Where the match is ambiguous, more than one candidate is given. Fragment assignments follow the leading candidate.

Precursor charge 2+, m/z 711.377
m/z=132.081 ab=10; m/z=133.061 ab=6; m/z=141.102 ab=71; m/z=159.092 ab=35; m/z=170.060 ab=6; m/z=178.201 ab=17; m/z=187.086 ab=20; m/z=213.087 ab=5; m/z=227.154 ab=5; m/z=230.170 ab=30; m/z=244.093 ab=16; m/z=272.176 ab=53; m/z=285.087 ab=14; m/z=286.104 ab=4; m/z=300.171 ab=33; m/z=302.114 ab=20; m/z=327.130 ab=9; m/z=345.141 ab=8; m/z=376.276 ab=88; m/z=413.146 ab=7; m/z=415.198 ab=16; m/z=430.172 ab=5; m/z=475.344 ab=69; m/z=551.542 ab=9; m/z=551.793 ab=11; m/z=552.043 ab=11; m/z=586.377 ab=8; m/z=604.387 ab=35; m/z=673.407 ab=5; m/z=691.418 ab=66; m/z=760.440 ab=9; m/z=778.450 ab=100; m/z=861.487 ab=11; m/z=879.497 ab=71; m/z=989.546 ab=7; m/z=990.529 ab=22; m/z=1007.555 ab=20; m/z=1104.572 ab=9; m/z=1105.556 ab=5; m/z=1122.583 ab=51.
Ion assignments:
376.276 y(1)
475.344 y(2)
604.387 y(3)
691.418 y(4)
778.450 y(5)
879.497 y(6)
1007.555 y(7)
1122.583 y(8)
300.171 b(2)
415.198 b(3)
586.377 y(3)-H2O
673.407 y(4)-H2O
760.440 y(5)-H2O
861.487 y(6)-H2O
989.546 y(7)-H2O
990.529 y(7)-NH3
1104.572 y(8)-H2O
1105.556 y(8)-NH3
272.176 a(2)
244.093 internal-DQ
302.114 internal-WD
327.130 internal-DQT-H2O
345.141 internal-DQT
430.172 internal-WDQ
159.092 imm W
230.170 whole tag
Interpretation: LWDQTSSEVK(+229.16)
Estimated confidence: very high
Alternatives: none close
Elemental formula: C60[13C]4H101N14[15N]O21
Monoisotopic mass: 1420.7401 Da
Share of listed intensity explained: 80%
Cleavages seen: 8 of 9
From protein: Retinol dehydrogenase 7 (Rdh7, O88451)
Observed mass: 1420.739 Da
Order not fixed by the main ion series: L1-W2

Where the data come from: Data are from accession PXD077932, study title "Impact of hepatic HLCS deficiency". The analysed material came from Mus musculus. enzyme=trypsin. Instrument: Orbitrap Fusion Lumos; fragmentation: HCD.